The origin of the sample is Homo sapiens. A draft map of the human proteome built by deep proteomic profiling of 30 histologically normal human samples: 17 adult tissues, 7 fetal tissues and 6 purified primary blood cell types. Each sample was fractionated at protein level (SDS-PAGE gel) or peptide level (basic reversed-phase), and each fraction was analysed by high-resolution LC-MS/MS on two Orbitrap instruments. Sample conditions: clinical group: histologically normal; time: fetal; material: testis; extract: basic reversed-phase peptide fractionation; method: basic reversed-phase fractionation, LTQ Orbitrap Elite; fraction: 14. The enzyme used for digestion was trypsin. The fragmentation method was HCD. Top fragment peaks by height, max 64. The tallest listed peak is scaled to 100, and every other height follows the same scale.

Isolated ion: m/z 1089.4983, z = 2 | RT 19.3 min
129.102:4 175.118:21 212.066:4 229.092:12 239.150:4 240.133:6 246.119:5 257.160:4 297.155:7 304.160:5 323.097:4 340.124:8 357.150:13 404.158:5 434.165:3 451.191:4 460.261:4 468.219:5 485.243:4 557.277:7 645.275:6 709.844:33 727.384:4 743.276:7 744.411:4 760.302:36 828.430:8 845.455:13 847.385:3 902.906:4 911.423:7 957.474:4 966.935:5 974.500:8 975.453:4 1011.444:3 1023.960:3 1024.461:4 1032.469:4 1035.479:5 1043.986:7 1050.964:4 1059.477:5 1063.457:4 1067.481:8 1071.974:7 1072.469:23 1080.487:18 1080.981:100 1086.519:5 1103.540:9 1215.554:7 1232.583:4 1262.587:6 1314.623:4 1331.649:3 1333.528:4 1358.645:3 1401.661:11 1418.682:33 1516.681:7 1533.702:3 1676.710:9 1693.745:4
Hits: {"NNQKC[Carbamidomethyl]DSVEEETGINRER": 0.99}
Mods: carbamidomethylation on C5 | Calculated monoisotopic mass: 2176.9767 Da | Explained intensity: 80% | Protein: 3-hydroxy-3-methylglutaryl-coenzyme A reductase (HMGCR, P04035) | Protein's organism: Homo sapiens | Measured neutral mass: 2176.982 Da
Interpreted peaks: y1 175.118 | b2-NH3 212.066 | b2 229.092 | int(QK) 257.160 | y2 304.160 | b3-NH3 340.124 | b3 357.150 | int(KC[Carbamidomethyl]D) 404.158 | y3 460.261 | b4-NH3 468.219 | b4 485.243 | y4-NH3 557.277 | b5 645.275 | y12^2+ 709.844 | y6-NH3 727.384 | b6-NH3 743.276 | y6 744.411 | b6 760.302 | y7-NH3 828.430 | y7 845.455 | y15-NH3^2+ 902.906 | y15^2+ 911.423 | y8-NH3 957.474 | y16-NH3^2+ 966.935 | y8 974.500 | y16^2+ 975.453 | y17-NH3^2+ 1023.960 | y17-NH3^2+ M+1 1024.461 | y17^2+ 1032.469 | p-H2O^2+ 1080.487 | p-NH3^2+ 1080.981 | y9-NH3 1086.519 | y9 1103.540 | y10-NH3 1215.554 | y10 1232.583 | y11-NH3 1314.623 | y11 1331.649 | b11 1333.528 | y12-NH3 1401.661 | y12 1418.682 | y13-NH3 1516.681 | y13 1533.702 | y14-NH3 1676.710 | y14 1693.745